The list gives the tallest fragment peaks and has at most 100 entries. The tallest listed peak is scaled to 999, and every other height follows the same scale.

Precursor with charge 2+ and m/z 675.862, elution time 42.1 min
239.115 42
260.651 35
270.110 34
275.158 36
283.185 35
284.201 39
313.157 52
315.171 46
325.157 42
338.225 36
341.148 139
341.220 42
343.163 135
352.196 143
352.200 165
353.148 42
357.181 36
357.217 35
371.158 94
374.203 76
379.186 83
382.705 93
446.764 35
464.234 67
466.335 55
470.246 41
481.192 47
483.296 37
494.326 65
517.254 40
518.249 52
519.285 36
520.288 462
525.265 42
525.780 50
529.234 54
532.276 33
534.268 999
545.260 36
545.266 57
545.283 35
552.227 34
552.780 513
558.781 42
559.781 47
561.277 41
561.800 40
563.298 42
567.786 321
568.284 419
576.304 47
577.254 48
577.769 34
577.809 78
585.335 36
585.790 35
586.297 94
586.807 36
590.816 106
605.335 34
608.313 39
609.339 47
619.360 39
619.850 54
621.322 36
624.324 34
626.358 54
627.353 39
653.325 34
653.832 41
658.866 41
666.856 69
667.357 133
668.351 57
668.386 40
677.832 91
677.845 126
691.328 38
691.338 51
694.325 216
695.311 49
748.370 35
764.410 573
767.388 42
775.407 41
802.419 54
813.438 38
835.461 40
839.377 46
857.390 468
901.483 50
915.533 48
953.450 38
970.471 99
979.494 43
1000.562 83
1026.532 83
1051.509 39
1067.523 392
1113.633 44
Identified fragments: y(4) = 464.234, y(6) = 694.325, y(7) = 857.390, y(8) = 970.471, y(9) = 1067.523, y(9)^2 = 534.268, y(10)^2 = 590.816, b(3) = 284.201, b(5) = 494.326, y(7)-H2O = 839.377, y(8)-NH3 = 953.450, y(9)-H2O^2 = 525.265, precursor-H2O^2 = 666.856, int. YTES = 481.192, int. PIYTES = 691.328
Proposed sequence: LGIPIYTESETK (very high)
Elemental formula: C61H99N13O21 | Explained intensity: 29% | Backbone bonds with an ion: 6 of 11 | Order not fixed by the main ion series: L1-G2, T7-E8, S9-K12

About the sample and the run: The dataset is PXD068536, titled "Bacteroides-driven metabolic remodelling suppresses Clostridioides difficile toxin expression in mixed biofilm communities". The material is from Phocaeicola dorei CL02T00C15. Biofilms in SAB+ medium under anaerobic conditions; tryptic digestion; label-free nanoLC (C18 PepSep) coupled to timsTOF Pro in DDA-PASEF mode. Digestion: trypsin. Data acquired on timsTOF Pro.